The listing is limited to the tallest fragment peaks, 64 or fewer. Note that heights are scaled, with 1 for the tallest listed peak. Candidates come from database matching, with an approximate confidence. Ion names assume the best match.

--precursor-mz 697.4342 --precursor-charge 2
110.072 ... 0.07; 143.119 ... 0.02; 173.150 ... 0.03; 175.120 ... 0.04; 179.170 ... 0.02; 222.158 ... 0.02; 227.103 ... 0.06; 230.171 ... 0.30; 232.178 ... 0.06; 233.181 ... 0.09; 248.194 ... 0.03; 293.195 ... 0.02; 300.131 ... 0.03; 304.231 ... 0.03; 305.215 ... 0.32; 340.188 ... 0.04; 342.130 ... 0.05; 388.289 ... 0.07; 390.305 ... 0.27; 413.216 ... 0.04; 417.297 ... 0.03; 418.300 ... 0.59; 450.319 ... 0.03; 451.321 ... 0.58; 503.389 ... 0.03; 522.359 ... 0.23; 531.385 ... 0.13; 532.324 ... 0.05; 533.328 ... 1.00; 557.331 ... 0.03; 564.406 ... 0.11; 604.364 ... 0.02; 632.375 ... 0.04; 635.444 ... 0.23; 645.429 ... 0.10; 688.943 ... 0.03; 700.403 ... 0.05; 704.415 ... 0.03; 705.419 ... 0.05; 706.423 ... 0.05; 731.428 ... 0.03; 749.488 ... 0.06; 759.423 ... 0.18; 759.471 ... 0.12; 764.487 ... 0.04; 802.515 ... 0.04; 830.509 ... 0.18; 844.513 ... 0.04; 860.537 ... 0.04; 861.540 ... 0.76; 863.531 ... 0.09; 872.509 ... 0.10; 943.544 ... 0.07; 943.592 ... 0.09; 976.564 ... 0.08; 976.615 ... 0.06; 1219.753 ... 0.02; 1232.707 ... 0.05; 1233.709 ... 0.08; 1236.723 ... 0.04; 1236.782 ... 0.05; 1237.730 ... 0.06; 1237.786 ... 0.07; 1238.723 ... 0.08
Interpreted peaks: y1 +K(+304.21) = 451.321 | y2 +A = 522.359 | y3 +L = 635.444 | y4 +E = 764.487 | y5 +P = 861.540 | y6 +D = 976.564 | b1 +(+304.21)-L = 418.300 | b2 +D = 533.328 | b4 +PE = 759.423 | b5 +L = 872.509 | b6 +A = 943.544 | y5-NH3 = 844.513 | a1 = 390.305 | a4 = 731.428 | int(PE) = 227.103 | int(PEL) = 340.188 | int(DPE) = 342.130 | intact tag = 305.215
Interpretation: (+304.21)-LDPELAK(+304.21) (0.99)
Modifications: a TMTpro tag on the N-terminus and a TMTpro tag on K7; Error: +4.6 ppm; Explained intensity: 63%; Bonds covered: 6 of 6; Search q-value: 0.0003; Neutral mass: 1392.854 Da; Stretches of unproven order: none
Apparently also in the isolation window: (+304.21)-LINNAIK(+304.21) [z=2] - b2 = 531.385 | y2 = 564.406 | b3 = 645.429 | y4 = 749.488 | b4 = 759.471 | b5 = 830.509 | y5 = 863.531 | b6 = 943.592 | y6 = 976.615

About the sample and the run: The material is from Mus musculus. Sample details: material: heart tissue; fraction: 31. Digestion enzyme: trypsin. Instrument: Q Exactive HF, HCD.